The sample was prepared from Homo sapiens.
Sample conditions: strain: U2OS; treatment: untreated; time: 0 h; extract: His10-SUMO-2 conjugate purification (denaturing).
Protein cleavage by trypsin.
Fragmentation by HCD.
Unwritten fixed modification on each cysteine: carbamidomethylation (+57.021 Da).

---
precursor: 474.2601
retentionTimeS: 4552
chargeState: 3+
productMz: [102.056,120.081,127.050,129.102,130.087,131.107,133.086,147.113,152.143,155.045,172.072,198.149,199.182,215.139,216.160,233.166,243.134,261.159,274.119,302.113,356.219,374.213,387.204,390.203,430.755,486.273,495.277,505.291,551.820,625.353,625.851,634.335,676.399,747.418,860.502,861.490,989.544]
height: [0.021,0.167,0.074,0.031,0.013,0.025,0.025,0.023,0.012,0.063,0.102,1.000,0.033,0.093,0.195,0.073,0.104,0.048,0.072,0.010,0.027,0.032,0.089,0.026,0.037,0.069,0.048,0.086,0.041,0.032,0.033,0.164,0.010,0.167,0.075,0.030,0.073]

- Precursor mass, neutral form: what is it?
  From (m/z − 1.00728) × 3 we get 1419.758 Da.

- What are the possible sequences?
  GNFLELLEMRAK - very strong, 99%

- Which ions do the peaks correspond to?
  y1 = 147.113; y4 = 505.291; y5 = 634.335; y6 = 747.418; y6^2 = 374.213; y7 = 860.502; y7^2 = 430.755; y8 = 989.544; y8^2 = 495.277; y9^2 = 551.820; y10^2 = 625.353; b2 = 172.072; y1-H2O = 129.102; y1-NH3 = 130.087; y8-H2O^2 = 486.273; b2-NH3 = 155.045; b3-NH3 = 302.113; int. LEL = 356.219; int. FLE = 390.203; immonium E = 102.056; immonium F = 120.081; y10^2 13C = 625.851

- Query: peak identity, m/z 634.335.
  m/z 634.335: y5, the last 5 residues (EMRAK), charge 1+.